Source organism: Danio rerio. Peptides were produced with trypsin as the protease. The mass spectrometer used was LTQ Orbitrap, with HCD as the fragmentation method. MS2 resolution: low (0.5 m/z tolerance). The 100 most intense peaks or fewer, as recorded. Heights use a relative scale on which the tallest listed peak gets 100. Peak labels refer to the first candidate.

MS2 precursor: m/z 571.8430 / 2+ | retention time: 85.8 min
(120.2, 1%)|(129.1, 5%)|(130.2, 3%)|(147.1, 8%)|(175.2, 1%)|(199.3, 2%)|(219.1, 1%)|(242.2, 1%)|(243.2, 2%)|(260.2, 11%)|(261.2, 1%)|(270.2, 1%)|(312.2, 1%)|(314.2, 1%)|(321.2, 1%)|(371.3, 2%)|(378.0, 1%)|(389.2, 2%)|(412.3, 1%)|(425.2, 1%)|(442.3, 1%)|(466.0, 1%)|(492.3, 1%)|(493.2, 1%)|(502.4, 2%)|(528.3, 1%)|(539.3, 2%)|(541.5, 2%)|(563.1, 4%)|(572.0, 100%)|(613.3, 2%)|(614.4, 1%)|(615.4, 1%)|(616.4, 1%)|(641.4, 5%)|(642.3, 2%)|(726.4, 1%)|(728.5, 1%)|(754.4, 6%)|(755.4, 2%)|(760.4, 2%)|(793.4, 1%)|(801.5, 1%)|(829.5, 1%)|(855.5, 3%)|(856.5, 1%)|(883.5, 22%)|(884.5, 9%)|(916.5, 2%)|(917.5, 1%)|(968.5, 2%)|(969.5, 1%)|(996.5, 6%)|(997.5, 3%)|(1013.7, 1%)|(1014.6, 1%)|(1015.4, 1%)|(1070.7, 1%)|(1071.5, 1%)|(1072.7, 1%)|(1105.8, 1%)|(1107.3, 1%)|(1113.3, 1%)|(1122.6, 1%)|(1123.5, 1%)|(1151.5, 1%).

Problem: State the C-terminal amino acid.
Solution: Lysine, i.e. K.

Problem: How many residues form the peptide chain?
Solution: It has 9 residues.

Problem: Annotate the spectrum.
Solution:
  147.1 y1
  260.2 y2
  389.2 y3
  502.4 y4
  615.4 y5
  270.2 b2
  528.3 b4
  641.4 b5
  754.4 b6
  883.5 b7
  996.5 b8
  129.1 y1-H2O
  613.3 a5
  968.5 a8
  563.1 prec-H2O(2+)
  616.4 y5 13C
  642.3 b5 13C
  755.4 b6 13C
  884.5 b7 13C
  997.5 b8 13C

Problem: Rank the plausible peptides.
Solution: LREEILELK (99%)

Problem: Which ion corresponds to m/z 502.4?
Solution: At m/z 502.4 the ion is y4, which denotes the last 4 residues (LELK), charge 1+.

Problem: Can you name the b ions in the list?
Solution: b2, b4, b5, b6, b7 and b8.

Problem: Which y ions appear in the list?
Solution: y1, y2, y3, y4 and y5.